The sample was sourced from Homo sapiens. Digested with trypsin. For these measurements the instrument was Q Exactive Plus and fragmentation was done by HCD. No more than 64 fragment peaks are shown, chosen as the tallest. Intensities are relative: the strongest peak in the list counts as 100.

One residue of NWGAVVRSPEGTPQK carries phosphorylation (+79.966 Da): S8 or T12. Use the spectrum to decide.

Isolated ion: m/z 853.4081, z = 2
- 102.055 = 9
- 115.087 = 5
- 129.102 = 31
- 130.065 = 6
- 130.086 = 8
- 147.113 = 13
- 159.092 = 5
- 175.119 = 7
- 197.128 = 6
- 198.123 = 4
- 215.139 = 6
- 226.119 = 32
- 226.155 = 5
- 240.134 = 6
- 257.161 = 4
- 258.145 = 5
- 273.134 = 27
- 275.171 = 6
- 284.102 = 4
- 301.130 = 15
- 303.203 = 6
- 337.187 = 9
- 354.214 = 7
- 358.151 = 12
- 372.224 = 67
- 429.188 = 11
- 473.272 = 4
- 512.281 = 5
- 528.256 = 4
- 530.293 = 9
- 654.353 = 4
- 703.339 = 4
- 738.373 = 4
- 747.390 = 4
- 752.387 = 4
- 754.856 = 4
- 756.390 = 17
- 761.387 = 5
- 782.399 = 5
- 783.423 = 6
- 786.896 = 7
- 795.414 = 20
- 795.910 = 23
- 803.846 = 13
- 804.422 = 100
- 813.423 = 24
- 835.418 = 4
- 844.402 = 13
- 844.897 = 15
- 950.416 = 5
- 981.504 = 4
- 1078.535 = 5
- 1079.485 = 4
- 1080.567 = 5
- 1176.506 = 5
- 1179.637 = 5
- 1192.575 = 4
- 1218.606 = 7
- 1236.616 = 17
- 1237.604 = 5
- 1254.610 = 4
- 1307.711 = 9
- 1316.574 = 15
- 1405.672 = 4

Putting the modification on S8 matches y5 at 530.293, y7 at 756.390 and b10 at 1176.506; putting it on T12 does not. The modified residue is S8: NWGAVVRS(+79.97)PEGTPQK.

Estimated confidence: 0.99
Peak identities:
| m/z | ion |
|---|---|
| 102.055 | imm. E |
| 129.102 | y1-H2O |
| 130.086 | y1-NH3 |
| 147.113 | y1 |
| 159.092 | imm. W |
| 198.123 | int PQ-CO |
| 226.119 | int PQ |
| 257.161 | y2-H2O |
| 258.145 | y2-NH3 |
| 273.134 | a2 |
| 275.171 | y2 |
| 284.102 | b2-NH3 |
| 301.130 | b2 |
| 354.214 | y3-H2O |
| 358.151 | b3 |
| 372.224 | y3 |
| 429.188 | b4 |
| 473.272 | y4 |
| 512.281 | y5-H2O |
| 528.256 | b5 |
| 530.293 | y5 |
| 654.353 | y13-H3PO4 2+ |
| 703.339 | y13 2+ |
| 738.373 | y7-H2O |
| 747.390 | y14-H3PO4 2+ |
| 756.390 | y7 |
| 783.423 | b7 |
| 804.422 | precursor-H3PO4 2+ |
| 844.402 | precursor-H2O 2+ |
| 844.897 | precursor-NH3 2+ |
| 950.416 | b8 |
| 981.504 | y9-H3PO4 |
| 1078.535 | b10-H3PO4 |
| 1079.485 | y9 |
| 1080.567 | y10-H3PO4 |
| 1176.506 | b10 |
| 1179.637 | y11-H3PO4 |
| 1236.616 | b12-H3PO4 |
| 1307.711 | y13-H3PO4 |
| 1316.574 | b12-H2O |
| 1405.672 | y13 |